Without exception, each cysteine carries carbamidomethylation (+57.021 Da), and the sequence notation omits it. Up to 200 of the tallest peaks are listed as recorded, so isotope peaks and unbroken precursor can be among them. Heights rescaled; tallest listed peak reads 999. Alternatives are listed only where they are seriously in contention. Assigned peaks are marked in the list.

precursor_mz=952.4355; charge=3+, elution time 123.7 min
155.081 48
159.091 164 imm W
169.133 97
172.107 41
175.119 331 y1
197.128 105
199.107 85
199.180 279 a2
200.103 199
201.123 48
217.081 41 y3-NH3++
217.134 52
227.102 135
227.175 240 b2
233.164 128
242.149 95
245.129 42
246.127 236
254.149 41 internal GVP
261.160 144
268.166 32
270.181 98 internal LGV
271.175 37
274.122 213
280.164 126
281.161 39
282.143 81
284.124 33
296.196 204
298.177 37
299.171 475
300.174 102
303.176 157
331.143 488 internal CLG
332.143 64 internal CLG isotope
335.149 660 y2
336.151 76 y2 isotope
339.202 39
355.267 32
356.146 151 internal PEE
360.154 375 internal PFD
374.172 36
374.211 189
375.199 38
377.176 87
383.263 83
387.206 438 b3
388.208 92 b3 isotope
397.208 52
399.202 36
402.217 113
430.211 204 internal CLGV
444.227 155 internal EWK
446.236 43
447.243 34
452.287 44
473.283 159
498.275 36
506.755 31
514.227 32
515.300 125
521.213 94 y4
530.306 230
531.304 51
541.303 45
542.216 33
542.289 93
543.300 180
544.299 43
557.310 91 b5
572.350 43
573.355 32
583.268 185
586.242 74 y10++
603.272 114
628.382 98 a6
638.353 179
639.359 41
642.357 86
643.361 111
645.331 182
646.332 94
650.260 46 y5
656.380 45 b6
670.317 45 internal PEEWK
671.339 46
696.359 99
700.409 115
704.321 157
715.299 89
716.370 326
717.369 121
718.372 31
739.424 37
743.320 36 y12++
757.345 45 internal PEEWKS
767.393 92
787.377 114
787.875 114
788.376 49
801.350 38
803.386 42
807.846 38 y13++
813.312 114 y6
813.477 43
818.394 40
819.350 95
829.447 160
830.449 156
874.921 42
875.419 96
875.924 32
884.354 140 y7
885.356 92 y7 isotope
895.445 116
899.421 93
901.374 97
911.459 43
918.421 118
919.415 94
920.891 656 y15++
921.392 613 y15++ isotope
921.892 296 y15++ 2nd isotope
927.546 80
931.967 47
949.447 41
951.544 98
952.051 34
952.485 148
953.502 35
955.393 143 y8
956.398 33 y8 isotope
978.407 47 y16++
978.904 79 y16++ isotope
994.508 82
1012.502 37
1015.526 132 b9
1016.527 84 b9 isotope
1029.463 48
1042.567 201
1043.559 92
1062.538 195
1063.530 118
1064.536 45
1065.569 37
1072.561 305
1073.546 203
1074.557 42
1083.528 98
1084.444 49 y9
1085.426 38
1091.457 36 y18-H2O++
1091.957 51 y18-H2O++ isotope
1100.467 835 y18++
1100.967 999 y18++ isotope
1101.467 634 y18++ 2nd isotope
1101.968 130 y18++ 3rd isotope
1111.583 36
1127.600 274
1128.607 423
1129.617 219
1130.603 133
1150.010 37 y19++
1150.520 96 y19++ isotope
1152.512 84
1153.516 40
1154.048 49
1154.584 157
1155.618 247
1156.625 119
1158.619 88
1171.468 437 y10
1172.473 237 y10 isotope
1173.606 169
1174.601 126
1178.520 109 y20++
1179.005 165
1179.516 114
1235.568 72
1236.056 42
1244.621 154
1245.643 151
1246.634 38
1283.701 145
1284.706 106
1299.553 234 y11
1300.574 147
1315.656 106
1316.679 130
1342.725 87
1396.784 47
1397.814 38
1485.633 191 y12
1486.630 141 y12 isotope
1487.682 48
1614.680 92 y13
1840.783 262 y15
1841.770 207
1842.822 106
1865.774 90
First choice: LLCLGVPFDPEEWKSEAAYEADCR
Confidence in the match: high
Other contenders: none found
Mods: only the fixed ones | Calculated monoisotopic mass: 2854.2942 Da | Error: -3.3 ppm | Matched intensity: 44% | Backbone bonds with an ion: 19 of 23 | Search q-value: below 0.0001 | Organism: Ruegeria pomeroyi | Order not fixed by the main ion series: P7-F8, P10-E11, A21-D22
Probably mixed in: QAVPGLEADLAQGDTAAATGWLADQVQR (3+), giving 200.103 (b2), 299.171 (b3), 303.176 (y2), 530.306 (y4), 645.331 (y5), 716.370 (y6), 829.447 (y7), 1173.606 (y10)

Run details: Organisms in this study: Alteromonas macleodii and Ruegeria pomeroyi DSS-3. Sample details: strain: DSS-3; material: cells; medium: acetate. The enzyme used for digestion was trypsin. MS instrument: Orbitrap Fusion.